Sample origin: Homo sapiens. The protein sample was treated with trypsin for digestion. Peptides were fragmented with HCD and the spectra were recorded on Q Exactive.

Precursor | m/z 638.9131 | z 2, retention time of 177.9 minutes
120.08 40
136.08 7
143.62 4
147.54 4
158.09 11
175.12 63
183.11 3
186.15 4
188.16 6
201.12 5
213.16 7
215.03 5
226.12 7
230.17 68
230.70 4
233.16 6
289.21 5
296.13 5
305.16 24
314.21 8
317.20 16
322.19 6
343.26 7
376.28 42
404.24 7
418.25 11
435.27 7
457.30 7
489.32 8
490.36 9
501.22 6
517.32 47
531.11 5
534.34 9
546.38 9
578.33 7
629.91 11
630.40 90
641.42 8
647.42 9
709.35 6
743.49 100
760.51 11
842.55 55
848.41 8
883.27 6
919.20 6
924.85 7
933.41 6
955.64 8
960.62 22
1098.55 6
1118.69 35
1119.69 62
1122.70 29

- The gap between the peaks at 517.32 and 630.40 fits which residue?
  For a gap of 113.08, the match is leucine or isoleucine (L/I), with residue mass 113.08.

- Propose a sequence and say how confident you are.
  1. [TMT6plex]-SSLLLVLFR, probability 99%

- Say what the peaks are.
  743.49 is b5; 630.40 is b4; 230.17 is tag ion; 175.12 is y1; 842.55 is b6; 517.32 is b3; 120.08 is Imm-F; 305.16 is y2-NH3; 960.62 is y8; 317.20 is b1; 629.91 is parent-H2O²⁺; 760.51 is y6; 158.09 is y1-NH3; 418.25 is y3-NH3; 647.42 is y5; 534.34 is y4; 314.21 is internal SLL; 489.32 is a3; 955.64 is b7; 435.27 is y3; 213.16 is internal LV; 404.24 is b2; 322.19 is y2; 201.12 is internal SL; 289.21 is a1; 183.11 is internal SL-H2O

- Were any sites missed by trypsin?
  No site was missed.

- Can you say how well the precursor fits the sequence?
  That is an error of -0.1 ppm, since the calculated m/z is 638.9132.

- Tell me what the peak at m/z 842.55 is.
  m/z 842.55 is assigned as b6, that is, the first 6 residues (SSLLLV), charge 1+.

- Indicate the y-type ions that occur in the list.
  y1, y2, y3, y4, y5, y6 and y8.